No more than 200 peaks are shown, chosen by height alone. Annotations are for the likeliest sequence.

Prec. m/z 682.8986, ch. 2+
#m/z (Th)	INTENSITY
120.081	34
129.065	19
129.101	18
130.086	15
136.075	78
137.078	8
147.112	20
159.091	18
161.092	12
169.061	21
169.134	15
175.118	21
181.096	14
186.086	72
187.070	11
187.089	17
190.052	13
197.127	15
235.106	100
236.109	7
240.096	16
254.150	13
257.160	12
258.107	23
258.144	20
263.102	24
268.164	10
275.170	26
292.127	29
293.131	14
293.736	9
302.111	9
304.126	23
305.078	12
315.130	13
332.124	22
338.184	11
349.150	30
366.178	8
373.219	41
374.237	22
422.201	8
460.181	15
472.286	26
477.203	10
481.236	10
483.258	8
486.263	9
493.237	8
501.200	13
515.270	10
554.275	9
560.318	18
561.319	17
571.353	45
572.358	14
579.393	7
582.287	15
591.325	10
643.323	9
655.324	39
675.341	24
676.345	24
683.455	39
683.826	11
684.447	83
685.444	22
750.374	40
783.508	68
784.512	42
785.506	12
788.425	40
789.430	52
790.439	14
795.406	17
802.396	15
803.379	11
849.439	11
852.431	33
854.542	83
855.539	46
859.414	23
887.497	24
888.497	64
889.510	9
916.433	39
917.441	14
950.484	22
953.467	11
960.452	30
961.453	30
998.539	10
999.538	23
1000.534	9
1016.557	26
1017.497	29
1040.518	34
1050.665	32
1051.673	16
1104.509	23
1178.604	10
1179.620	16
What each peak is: b2 = 129.065 | y1 = 175.118 | b3-18 = 240.096 | internal-GPV = 254.150 | b3 = 258.107 | internal-PVA = 268.164 | b4 = 315.130 | y3 = 373.219 | y4 = 472.286 | b6-18 = 493.237 | y5 = 571.353 | y5 isotope = 572.358 | b7 = 582.287 | y7 = 783.508 | y7 isotope = 784.512 | y8 = 854.542 | y8 isotope = 855.539 | y10 = 1050.665 | y10 isotope = 1051.673
Top hit: AGEGPVAVIVVPTR 99%
Modifications: none; Formula: C61H105N17O18; Precursor mass error: +0.2 ppm; Explained intensity: 23%; Cleavages seen: 9 of 13; From protein: RNA helicase (C46F11.4, Q93382); Position in protein: 335-348; Taxon: Caenorhabditis elegans; Measured neutral mass: 1363.783 Da; Order not shown by the fragments: A1-G2, P5-V6, V8-I9, P12-T13

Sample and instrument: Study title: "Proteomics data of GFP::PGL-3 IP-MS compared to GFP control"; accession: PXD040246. The biological source of the sample is Caenorhabditis elegans. Sample details: material: embryos; treatment: heat stress (26 °C); extract: GFP-Trap immunoprecipitation. The proteins had been digested by trypsin. Note that the data were acquired on Orbitrap Exploris 480 with HCD fragmentation.